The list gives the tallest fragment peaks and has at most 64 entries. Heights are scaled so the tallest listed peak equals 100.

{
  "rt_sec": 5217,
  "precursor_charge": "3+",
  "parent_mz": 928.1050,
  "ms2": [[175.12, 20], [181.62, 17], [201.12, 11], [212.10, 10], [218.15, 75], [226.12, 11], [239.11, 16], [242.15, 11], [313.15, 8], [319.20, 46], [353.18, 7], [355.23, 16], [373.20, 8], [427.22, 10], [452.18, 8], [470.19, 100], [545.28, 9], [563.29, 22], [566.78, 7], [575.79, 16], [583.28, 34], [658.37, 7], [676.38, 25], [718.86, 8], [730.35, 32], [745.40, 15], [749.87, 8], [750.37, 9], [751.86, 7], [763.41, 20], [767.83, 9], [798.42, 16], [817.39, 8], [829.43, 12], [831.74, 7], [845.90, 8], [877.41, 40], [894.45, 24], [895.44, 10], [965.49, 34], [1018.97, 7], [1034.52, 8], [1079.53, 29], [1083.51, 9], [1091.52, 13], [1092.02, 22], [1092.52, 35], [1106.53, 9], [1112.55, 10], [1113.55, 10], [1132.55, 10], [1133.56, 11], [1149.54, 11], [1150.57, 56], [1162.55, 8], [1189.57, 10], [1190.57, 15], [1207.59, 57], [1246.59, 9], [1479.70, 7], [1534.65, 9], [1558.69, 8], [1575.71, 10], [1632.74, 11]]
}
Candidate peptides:
1) HTGPGILSMANAGPNTNGSQFFIC[Trioxidation]TAK, high
Formula: C118H184N34O40S2
Matched intensity: 71%
Bond coverage: 17 of 26
Observed mass: 2781.293 Da
Ion assignments:
- y2 +AK, 218.15
- y3 +T, 319.20
- y4 +C[Trioxidation], 470.19
- y5 +I, 583.28
- y6 +F, 730.35
- y7 +F, 877.41
- y10 +GSQ, 1149.54
- y14, 1575.71
- y15 +G, 1632.74
- b2 +HT, 239.11
- b6, 563.29
- b7 +L, 676.38
- b8 +S, 763.41
- b9 +M, 894.45
- b10 +A, 965.49
- b11 +N, 1079.53
- b12 +A, 1150.57
- b12^2, 575.79
- b13 +G, 1207.59
- b17^2, 817.39
- b18^2 +G, 845.90
- y2-NH3, 201.12
- y4-H2O, 452.18
- y14-NH3, 1558.69
- b6-H2O, 545.28
- b7-H2O, 658.37
- b8-H2O, 745.40
- b8-H2O^2, 373.20
- b12-H2O^2, 566.78
- b13-H2O, 1189.57
- b13-NH3, 1190.57
- b16-NH3^2, 751.86
- internal PN, 212.10
- internal AGP, 226.12
- internal PNT, 313.15

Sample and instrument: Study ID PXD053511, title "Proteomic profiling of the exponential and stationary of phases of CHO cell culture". Sample origin: Cricetulus griseus. Recorded for this sample: strain: CHO-K1GS (non-antibody producing); material: cell pellet; medium: CD FortiCHO with 4 mM L-glutamine; treatment: cycloheximide before harvest; dose: 100 µg/ml for 5 min; time: 96 h (exponential phase). Peptides were produced with trypsin as the protease. Peptides were fragmented with HCD and the spectra were recorded on Orbitrap Eclipse.